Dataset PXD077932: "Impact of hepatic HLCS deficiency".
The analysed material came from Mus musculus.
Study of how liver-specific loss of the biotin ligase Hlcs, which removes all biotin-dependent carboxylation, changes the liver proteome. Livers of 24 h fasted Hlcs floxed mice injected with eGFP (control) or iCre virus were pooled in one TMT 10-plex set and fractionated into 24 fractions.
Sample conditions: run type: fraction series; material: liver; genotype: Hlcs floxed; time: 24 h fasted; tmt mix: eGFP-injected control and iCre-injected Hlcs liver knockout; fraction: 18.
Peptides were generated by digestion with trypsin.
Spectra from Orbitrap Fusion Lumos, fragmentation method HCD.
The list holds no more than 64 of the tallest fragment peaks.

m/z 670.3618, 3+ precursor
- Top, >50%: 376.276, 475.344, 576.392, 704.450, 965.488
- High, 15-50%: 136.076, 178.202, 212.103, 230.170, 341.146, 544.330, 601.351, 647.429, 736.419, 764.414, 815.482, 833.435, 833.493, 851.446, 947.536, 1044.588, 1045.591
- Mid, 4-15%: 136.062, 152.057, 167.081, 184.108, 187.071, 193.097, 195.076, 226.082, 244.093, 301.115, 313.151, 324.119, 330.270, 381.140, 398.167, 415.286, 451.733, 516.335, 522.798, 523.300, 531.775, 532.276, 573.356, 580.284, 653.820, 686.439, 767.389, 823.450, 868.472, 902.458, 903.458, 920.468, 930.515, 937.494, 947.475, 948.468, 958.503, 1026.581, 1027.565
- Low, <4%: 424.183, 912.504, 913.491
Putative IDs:
1) (tmt)-KGEGYSNPNEGATVK(tmt) (prob. 60%)
2) K(tmt)GEGYSNPNEGATVK(tmt) (prob. 40%)
Protein match: Peptidyl-prolyl cis-trans isomerase FKBP5 (Fkbp5, Q64378) | Observed mass: 2008.064 Da
Explained peaks, taking the likeliest candidate:
965.488 → b7
704.450 → y5
376.276 → y1
576.392 → y3
475.344 → y2
230.170 → intact tag
212.103 → NP internal
136.076 → Y immonium
833.493 → y6
647.429 → y4
601.351 → b4
764.414 → b5
736.419 → a5
1045.591 → y8+i
341.146 → PNE internal
1044.588 → y8
815.482 → y6-H2O
544.330 → b3
851.446 → b6
833.435 → b6-H2O
947.536 → y7
948.468 → b7-NH3
415.286 → b2
937.494 → a7
184.108 → NP-CO internal
947.475 → b7-H2O
244.093 → NE internal
823.450 → a6
1027.565 → y8-NH3
330.270 → a1
398.167 → PNEG internal
686.439 → y5-H2O
523.300 → y8^2+i
531.775 → b8^2
930.515 → y7-NH3
226.082 → NE-H2O internal
516.335 → a3
522.798 → y8^2
573.356 → a4
301.115 → NEG internal
187.071 → GE internal
580.284 → b9-NH3^2
1026.581 → y8-H2O